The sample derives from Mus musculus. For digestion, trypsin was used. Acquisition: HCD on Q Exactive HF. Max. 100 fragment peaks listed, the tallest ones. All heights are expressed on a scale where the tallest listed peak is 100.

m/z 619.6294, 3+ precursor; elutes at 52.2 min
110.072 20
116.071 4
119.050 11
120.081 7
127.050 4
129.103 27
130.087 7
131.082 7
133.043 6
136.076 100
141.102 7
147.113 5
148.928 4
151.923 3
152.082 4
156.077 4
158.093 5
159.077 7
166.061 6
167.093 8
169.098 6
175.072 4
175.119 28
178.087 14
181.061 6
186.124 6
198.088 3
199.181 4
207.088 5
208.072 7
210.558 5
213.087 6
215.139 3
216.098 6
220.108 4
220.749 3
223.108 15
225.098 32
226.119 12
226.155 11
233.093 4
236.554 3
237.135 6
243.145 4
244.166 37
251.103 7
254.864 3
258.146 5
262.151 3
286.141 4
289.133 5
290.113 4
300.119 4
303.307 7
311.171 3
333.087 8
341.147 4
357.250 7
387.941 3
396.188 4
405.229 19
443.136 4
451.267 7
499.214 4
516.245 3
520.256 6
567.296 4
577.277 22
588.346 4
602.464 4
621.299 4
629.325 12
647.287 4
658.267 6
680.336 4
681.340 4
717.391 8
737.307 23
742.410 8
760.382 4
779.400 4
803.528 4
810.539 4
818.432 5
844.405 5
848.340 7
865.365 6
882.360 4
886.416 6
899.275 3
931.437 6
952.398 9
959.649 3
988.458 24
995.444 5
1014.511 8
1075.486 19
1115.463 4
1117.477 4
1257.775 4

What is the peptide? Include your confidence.
[Carbamidomethyl]-TGDGKILYSQC[Carbamidomethyl]GDVMR (prob. 0.85)

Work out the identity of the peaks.
m/z 131.082: a1
m/z 133.043: imm C(cam)
m/z 136.076: imm Y
m/z 158.093: y1-NH3
m/z 159.077: b1
m/z 175.119: y1
m/z 198.088: b2-H2O
m/z 216.098: b2
m/z 289.133: y2-NH3
m/z 333.087: internal C[Carbamidomethyl]GD
m/z 405.229: y3
m/z 499.214: b5-NH3
m/z 516.245: b5
m/z 520.256: y4
m/z 577.277: y5
m/z 629.325: b6
m/z 737.307: y6
m/z 742.410: b7
m/z 848.340: y7-NH3
m/z 865.365: y7
m/z 952.398: y8
m/z 1115.463: y9

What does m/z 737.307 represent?
The ion y6 gives the peak at m/z 737.307; it corresponds to the last 6 residues (CGDVMR), charge 1+.

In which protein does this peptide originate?
Myosin light polypeptide 6 (Myl6, Q60605), residues 22 to 37.

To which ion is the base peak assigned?
m/z 136.076 corresponds to imm Y, i.e. the immonium ion of tyrosine.